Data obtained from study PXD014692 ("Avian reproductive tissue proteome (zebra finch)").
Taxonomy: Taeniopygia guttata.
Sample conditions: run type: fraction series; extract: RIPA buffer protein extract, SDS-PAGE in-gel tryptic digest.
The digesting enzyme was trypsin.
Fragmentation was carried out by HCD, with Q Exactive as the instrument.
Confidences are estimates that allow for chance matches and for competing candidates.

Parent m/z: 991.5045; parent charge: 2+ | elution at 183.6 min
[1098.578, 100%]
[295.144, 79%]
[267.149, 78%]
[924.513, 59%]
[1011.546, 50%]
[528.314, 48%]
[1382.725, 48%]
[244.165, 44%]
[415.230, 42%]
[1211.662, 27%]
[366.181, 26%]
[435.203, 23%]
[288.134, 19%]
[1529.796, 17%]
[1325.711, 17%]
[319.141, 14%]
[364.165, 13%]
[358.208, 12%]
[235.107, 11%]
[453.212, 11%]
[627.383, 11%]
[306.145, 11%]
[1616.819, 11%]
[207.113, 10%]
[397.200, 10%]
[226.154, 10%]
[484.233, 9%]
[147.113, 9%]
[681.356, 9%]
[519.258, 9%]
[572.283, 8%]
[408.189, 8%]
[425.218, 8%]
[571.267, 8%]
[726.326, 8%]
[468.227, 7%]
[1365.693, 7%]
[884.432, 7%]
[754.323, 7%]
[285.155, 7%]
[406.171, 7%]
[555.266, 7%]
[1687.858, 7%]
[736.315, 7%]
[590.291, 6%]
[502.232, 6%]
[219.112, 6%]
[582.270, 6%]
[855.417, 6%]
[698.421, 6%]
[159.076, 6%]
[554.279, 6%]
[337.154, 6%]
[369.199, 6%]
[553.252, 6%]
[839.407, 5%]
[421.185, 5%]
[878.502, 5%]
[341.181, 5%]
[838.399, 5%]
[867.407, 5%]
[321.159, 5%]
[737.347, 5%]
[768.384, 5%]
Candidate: FFASFGNLSSPT(+27.99)AVLGNPK
Assignment confidence: 80%
Also possible: FFASFGNLSS(+27.99)PTAVLGNPK (confidence 5%)
Neutral mass: 1980.994 Da
Assignments, assuming the first:
y1: 147.113
internal AS: 159.076
internal SF-CO: 207.113
internal FA: 219.112
y2-H2O: 226.154
internal SF: 235.107
y2: 244.165
a2: 267.149
internal GNL: 285.155
internal FAS-H2O: 288.134
b2: 295.144
internal FAS: 306.145
internal FGN: 319.141
y3-NH3: 341.181
y3: 358.208
b3: 366.181
internal SFGN: 406.171
y4: 415.230
a4: 425.218
b4-H2O: 435.203
b4: 453.212
y5: 528.314
b5-H2O: 582.270
y6: 627.383
y7: 698.421
b7-NH3: 754.323
b8-NH3: 867.407
b8: 884.432
y9: 924.513
y10: 1011.546
y11: 1098.578
y12: 1211.662
y13: 1325.711
y14-NH3: 1365.693
y14: 1382.725
y15: 1529.796
y16: 1616.819
y17: 1687.858